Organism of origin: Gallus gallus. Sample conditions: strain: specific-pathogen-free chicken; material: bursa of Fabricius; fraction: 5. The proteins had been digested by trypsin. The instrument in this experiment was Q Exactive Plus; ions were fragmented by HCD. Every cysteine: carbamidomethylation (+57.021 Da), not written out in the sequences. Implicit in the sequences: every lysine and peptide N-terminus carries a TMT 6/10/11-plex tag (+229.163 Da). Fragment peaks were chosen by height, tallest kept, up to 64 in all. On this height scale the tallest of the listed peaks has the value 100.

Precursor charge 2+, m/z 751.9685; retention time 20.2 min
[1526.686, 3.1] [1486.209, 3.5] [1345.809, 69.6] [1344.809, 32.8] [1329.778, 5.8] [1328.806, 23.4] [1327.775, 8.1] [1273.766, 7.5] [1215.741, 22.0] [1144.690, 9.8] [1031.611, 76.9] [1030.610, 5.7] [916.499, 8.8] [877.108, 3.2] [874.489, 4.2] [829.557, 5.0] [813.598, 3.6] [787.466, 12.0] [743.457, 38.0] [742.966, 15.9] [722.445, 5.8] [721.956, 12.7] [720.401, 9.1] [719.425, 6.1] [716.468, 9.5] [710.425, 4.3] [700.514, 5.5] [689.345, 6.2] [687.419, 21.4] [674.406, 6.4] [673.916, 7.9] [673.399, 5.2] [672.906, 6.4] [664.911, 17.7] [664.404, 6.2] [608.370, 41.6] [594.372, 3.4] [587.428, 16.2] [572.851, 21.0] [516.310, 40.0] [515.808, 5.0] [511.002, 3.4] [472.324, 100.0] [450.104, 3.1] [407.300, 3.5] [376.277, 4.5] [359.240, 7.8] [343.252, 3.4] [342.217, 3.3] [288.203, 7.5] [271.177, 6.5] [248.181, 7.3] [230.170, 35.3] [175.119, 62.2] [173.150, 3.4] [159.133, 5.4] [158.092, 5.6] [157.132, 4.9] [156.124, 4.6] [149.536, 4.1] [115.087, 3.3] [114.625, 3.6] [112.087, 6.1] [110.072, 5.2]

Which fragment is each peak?
  175.119 y1
  288.203 y2
  359.240 y3
  472.324 y4
  787.466 y7
  587.428 b1
  716.468 b2
  829.557 b3
  1031.611 b5
  516.310 b5(2+)
  1144.690 b6
  572.851 b6(2+)
  1215.741 b7
  608.370 b7(2+)
  1328.806 b8
  664.911 b8(2+)
  158.092 y1-17
  271.177 y2-17
  342.217 y3-17
  742.966 precursor-18(2+)
  743.457 precursor-17(2+)
  112.087 imm R-17
  230.170 tag ion

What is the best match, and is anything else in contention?
KELSDIALR [almost certain]

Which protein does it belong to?
Fructose-bisphosphate aldolase (ALDOC, A0A8V1AIR0), residues 21 to 29.

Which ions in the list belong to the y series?
y1, y2, y3, y4 and y7.